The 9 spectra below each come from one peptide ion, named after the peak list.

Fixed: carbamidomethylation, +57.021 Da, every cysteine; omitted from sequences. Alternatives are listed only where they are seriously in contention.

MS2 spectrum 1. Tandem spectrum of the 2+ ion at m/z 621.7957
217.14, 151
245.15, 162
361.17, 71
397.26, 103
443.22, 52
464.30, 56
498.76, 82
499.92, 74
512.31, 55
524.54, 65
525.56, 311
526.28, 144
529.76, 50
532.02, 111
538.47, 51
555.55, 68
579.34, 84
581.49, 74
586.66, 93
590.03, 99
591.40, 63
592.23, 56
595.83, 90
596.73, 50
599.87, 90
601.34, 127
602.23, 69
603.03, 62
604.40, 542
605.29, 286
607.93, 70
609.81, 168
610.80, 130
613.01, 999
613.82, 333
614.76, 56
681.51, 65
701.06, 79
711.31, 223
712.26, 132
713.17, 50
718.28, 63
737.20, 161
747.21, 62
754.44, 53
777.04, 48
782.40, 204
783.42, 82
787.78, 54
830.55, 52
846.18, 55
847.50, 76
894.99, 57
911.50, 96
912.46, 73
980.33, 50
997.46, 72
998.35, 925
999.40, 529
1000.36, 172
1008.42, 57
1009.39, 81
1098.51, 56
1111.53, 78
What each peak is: y3 at 397.26 | y4 at 525.56 | y5 at 711.31 | y6 at 782.40 | y7 at 911.50 | y8 at 998.35 | y9 at 1111.53 | b2 at 245.15 | b5 at 532.02 | b6 at 718.28 | b8 at 1009.39 | y8-H2O at 980.33 | b4-H2O at 443.22 | a2 or y2-NH3 at 217.14 | p-H2O++ at 613.01 | y5 iso1 at 712.26 | y6 iso1 at 783.42 | y8 iso1 at 999.40
Candidate: MLSEAWQYSK
Est. probability: 0.99
Precursor error: +1.4 ppm; Protein match: Malonate--CoA ligase (KP509_31G052400, A0A8T2R074); Taxon: Ceratopteris richardii; Measured neutral mass: 1241.577 Da

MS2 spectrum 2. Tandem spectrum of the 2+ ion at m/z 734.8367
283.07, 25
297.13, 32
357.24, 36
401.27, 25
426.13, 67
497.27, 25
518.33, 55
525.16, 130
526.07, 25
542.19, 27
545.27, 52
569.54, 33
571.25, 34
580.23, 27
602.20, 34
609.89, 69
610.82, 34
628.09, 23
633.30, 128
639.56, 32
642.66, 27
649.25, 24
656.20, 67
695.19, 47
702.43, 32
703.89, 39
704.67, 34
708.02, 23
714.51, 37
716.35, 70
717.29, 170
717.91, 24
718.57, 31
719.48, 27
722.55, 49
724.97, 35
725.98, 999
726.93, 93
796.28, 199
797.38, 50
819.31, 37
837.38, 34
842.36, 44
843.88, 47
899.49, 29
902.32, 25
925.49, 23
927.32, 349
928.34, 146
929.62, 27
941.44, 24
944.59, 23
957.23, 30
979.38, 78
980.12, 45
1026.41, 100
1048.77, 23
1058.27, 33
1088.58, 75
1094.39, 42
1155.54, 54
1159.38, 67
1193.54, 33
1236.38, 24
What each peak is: y4 at 518.33 | y5 at 633.30 | y6 at 796.28 | y7 at 927.32 | y8 at 1026.41 | y9 at 1155.54 | b5 at 542.19 | b10 at 1193.54 | b3-NH3 at 297.13 | b4-NH3 at 426.13 | b5-NH3 at 525.16 | b6-NH3 at 656.20 | b7-NH3 at 819.31 | p-H2O++ at 725.98 | b5-NH3 iso1 at 526.07 | y6 iso1 at 797.38 | y7 iso1 at 928.34
Candidate: QGQEVMYDLEEK
Est. probability: 0.99
Precursor error: +2.5 ppm; Measured neutral mass: 1467.659 Da

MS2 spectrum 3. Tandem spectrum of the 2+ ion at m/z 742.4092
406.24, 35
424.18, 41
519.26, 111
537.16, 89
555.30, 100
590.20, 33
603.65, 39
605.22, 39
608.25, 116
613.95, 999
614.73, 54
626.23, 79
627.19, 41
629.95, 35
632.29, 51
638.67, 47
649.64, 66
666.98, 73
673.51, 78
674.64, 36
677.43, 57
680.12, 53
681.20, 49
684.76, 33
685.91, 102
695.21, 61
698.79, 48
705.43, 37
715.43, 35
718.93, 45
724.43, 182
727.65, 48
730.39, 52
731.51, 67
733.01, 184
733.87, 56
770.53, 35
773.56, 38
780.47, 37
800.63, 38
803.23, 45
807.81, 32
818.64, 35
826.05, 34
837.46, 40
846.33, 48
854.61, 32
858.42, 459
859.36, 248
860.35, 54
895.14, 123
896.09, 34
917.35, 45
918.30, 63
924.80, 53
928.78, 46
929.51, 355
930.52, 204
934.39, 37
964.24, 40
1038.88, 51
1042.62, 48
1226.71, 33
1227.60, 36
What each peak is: y8 at 858.42 | y9 at 929.51 | y10 at 1042.62 | y12 at 1226.71 | y12++ at 613.95 | b6 at 555.30 | b7 at 626.23 | b5-H2O at 424.18 | b6-H2O at 537.16 | b7-H2O at 608.25 | b8-H2O at 705.43 | p-H2O++ at 733.01 | b7 iso1 at 627.19 | y8 iso1 at 859.36 | y9 iso1 at 930.52
Candidate: EGAPSIAPTLTLTGR
Est. probability: 0.99
Precursor error: -0.2 ppm; Measured neutral mass: 1482.804 Da

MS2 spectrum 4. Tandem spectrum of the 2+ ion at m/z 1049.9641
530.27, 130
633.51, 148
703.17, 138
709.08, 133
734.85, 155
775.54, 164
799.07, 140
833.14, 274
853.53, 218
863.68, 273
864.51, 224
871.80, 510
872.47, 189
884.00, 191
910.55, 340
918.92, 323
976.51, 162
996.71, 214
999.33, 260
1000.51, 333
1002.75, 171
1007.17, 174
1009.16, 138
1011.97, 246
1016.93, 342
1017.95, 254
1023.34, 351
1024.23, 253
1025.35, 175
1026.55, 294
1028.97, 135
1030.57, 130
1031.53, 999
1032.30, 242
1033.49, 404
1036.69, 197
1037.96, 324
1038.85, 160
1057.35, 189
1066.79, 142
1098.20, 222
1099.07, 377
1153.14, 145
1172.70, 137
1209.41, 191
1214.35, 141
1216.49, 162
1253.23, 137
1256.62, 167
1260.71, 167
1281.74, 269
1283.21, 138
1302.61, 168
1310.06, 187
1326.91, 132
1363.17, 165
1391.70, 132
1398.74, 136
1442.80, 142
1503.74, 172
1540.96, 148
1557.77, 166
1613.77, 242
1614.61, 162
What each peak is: y13++ at 709.08 | y14 at 1503.74 | y16++ at 918.92 | b14 at 1613.77 | y12 or b11 at 1302.61 | b14 iso1 at 1614.61
Candidate: YVFWSNGFGDEHSSPQNK
Est. probability: 0.90
Precursor error: -2.1 ppm; Protein match: Uncharacterized protein (KP509_30G051600, A0A8T2R2D8); Taxon: Ceratopteris richardii; Measured neutral mass: 2097.914 Da

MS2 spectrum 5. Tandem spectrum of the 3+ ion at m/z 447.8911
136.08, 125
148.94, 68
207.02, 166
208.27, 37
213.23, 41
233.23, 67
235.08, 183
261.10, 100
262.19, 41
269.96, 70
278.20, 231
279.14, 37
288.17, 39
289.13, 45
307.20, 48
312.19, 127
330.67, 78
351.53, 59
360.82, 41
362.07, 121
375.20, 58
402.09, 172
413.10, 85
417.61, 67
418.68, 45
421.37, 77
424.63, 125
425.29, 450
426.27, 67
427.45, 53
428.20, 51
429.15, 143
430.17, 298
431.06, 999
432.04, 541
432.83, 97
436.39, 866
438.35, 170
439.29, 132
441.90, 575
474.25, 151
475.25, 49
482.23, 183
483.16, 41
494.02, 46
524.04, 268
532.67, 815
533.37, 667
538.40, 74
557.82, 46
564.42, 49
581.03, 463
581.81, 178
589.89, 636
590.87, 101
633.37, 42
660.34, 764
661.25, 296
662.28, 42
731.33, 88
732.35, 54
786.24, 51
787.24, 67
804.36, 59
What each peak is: y2 at 312.19 | y3 at 425.29 | y4 at 538.40 | y6++ at 424.63 | y7++ at 482.23 | y8++ at 532.67 | y9++ at 589.89 | b2 at 278.20 | b6 at 804.36 | y8-H2O++ at 524.04 | b2-NH3 at 261.10 | b3-NH3 at 362.07 | p-H2O+++ at 441.90 | immonium Y at 136.08 | y3 iso1 at 426.27
Candidate: YNTDFYILHR
Est. probability: 0.99
Precursor error: +0.1 ppm; Protein match: aspartate--tRNA ligase (KP509_13G011400, A0A8T2TGJ6); Taxon: Ceratopteris richardii; Measured neutral mass: 1340.651 Da

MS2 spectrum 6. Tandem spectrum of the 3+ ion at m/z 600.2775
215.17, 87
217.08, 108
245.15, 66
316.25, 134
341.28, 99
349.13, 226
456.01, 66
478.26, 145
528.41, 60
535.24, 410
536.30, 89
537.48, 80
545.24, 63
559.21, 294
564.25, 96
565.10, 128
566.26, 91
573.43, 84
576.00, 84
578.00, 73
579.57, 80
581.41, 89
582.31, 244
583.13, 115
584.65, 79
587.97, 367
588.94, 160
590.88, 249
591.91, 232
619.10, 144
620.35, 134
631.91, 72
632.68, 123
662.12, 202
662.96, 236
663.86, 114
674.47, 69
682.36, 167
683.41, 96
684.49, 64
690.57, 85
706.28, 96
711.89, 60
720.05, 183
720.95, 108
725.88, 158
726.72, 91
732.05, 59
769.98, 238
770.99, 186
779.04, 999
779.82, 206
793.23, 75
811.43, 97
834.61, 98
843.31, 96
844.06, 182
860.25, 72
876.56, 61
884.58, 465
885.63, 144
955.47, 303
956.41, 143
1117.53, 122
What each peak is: y3 at 349.13 | y4 at 535.24 | y5 at 682.36 | y6 at 811.43 | y10++ at 631.91 | y12++ at 779.04 | y13++ at 843.31 | b5 at 674.47 | b7 at 860.25 | b9 at 1117.53 | b9++ at 559.21 | b10++ at 632.68 | b11++ at 725.88 | y2-NH3 at 245.15 | y6-H2O at 793.23 | a2 at 215.17 | y4 iso1 at 536.30 | y5 iso1 at 683.41
Candidate: IEFFHGEQEFWSSR
Est. probability: 0.99
Precursor error: -0.2 ppm; Protein match: Uncharacterized protein (KP509_03G030100, A0A8T2V668); Taxon: Ceratopteris richardii; Measured neutral mass: 1797.811 Da

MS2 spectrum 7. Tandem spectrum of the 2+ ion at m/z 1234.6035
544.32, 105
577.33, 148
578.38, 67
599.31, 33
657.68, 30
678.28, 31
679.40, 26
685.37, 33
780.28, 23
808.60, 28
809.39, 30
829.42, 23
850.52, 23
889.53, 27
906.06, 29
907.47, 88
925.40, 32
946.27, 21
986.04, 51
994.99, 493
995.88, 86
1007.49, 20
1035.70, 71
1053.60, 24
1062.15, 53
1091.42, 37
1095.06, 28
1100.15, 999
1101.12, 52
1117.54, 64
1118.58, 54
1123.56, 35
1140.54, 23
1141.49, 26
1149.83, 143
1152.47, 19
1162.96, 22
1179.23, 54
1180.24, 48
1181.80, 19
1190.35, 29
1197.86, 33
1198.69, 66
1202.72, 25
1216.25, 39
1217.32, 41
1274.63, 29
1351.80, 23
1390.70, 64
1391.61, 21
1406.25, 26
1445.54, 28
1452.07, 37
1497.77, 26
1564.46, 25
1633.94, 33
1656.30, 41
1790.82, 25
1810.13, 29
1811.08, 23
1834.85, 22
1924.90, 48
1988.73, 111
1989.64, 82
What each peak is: y5 at 544.32 | y8 at 829.42 | y10 at 1117.54 | y12 at 1390.70 | y16 at 1834.85 | y18 at 1988.73 | y18++ at 994.99 | y20++ at 1100.15 | y21++ at 1149.83 | b6 at 577.33 | b13 at 1351.80 | b18 at 1924.90 | b6 iso1 at 578.38 | y10 iso1 at 1118.58 | y12 iso1 at 1391.61 | y18 iso1 at 1989.64
Candidate: GLVPLPGSNNESWCQGLDGLAQR
Est. probability: 0.99
Precursor error: +0.4 ppm; Measured neutral mass: 2467.192 Da

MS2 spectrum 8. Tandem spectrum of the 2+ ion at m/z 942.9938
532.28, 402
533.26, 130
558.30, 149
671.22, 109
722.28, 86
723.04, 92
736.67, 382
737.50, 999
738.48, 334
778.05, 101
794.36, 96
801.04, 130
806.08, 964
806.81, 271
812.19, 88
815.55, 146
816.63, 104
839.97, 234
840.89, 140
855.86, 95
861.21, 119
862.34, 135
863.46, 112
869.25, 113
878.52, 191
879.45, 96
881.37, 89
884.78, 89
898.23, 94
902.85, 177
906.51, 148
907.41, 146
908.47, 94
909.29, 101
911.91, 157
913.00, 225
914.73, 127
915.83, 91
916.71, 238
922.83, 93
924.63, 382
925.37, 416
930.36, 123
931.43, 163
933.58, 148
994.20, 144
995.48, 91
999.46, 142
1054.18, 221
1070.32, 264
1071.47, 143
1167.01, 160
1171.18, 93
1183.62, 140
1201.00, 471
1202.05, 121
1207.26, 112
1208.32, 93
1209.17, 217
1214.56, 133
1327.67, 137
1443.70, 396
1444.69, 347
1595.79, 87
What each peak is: y9 at 999.46 | y11 at 1183.62 | y13 at 1443.70 | b7 at 815.55 | y13 iso1 at 1444.69
Candidate: AQELPYIASM[Oxidation]GIYVVSK
Est. probability: 0.90
Precursor error: +1.5 ppm; Measured neutral mass: 1883.973 Da

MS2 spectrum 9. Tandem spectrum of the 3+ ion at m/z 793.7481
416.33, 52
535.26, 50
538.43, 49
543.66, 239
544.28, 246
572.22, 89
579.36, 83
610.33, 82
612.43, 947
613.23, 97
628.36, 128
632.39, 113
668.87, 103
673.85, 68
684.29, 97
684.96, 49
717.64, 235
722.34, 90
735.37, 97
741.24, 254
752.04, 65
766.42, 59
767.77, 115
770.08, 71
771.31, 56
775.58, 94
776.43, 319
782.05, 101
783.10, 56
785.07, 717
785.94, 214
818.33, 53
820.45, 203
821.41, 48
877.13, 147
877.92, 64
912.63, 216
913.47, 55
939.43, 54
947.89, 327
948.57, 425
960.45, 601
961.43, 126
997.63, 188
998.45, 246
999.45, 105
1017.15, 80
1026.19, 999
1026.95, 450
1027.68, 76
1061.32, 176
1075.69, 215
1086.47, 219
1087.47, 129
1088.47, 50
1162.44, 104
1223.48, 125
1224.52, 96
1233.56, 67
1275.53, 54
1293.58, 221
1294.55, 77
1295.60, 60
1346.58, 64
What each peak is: y3 at 416.33 | y7 at 818.33 | y10 at 1086.47 | y10++ at 543.66 | y14++ at 752.04 | y15++ at 820.45 | y16++ at 877.13 | y17++ at 912.63 | y18++ at 947.89 | y19++ at 997.63 | y20++ at 1026.19 | y21++ at 1075.69 | y21+++ at 717.64 | y22+++ at 741.24 | y23+++ at 770.08 | b14 at 1293.58 | y20-H2O++ at 1017.15 | b9-H2O at 722.34 | b14-H2O at 1275.53 | y5 or y18+++ at 632.39 | y10 iso1 at 1087.47 | b14 iso1 at 1294.55
Candidate: ASAVGVAAIHDETAPGNSVTDLKR
Est. probability: 0.99
Precursor error: +1.5 ppm; Protein match: Plastid lipid-associated protein/fibrillin conserved domain-containing protein (KP509_17G059600, A0A8T2SWK8); Taxon: Ceratopteris richardii; Measured neutral mass: 2378.222 Da

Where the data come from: Taxon: Ceratopteris richardii. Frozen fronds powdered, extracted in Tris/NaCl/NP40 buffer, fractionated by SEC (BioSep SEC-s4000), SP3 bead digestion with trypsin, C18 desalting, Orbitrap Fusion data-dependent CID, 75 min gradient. The peptides come from proteins digested with trypsin. Acquired on Orbitrap Fusion. Low-resolution MS/MS; allow 0.5 m/z on fragment masses.